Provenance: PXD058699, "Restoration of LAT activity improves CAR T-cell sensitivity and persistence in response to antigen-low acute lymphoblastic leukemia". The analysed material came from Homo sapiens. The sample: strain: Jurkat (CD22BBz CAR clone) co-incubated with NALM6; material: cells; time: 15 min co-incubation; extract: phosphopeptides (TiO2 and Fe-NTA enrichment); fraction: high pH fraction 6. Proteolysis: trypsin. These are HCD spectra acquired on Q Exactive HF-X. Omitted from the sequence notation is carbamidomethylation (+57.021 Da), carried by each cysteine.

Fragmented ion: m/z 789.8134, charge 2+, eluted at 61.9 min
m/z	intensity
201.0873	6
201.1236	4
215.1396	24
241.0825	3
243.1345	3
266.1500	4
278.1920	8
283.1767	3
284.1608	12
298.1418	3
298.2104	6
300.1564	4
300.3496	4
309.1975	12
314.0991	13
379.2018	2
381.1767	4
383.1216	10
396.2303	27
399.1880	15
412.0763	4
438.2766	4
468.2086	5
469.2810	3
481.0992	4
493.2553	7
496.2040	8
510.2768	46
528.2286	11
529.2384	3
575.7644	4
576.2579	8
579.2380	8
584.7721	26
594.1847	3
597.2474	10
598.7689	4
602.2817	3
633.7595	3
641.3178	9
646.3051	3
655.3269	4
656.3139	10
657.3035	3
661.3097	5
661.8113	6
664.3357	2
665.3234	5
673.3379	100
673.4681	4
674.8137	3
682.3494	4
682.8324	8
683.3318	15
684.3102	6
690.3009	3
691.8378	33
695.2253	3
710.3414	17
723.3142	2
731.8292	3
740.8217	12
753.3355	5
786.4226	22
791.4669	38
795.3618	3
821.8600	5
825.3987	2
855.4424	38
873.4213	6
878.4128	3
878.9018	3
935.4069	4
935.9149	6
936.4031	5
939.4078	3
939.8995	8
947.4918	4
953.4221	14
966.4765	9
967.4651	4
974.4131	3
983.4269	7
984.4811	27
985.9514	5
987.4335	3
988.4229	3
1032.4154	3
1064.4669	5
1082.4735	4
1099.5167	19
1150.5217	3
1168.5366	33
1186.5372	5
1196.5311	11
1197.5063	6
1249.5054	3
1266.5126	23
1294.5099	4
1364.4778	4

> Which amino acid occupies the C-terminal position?
R = arginine.

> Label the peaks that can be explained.
  309.1975 y2
  396.2303 y3
  510.2768 y4
  673.3379 y5
  786.4226 y6
  953.4221 y7
  1082.4735 y8
  1197.5063 y9
  1364.4778 y10
  215.1396 b2
  379.2018 y3-NH3
  493.2553 y4-NH3
  655.3269 y5-H2O
  656.3139 y5-NH3
  855.4424 y7-H3PO4
  935.4069 y7-H2O
  936.4031 y7-NH3
  468.2086 y7-H2O(2+)
  984.4811 y8-H3PO4
  1064.4669 y8-H2O
  1099.5167 y9-H3PO4
  1266.5126 y10-H3PO4
  633.7595 y10-H3PO4(2+)
  690.3009 y11-H3PO4(2+)
  284.1608 b3-H3PO4
  399.1880 b4-H3PO4
  528.2286 b5-H3PO4
  695.2253 b6-H3PO4
  740.8217 precursor-H3PO4(2+)
  412.0763 internal S[Phospho]DE

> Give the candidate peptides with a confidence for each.
TLS[Phospho]DES[Phospho]IYNSQR[Label:13C(6)]
Estimated confidence: 99%

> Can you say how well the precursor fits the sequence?
The error is +1.0 ppm relative to the theoretical m/z of 789.8126.

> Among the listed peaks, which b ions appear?
b2.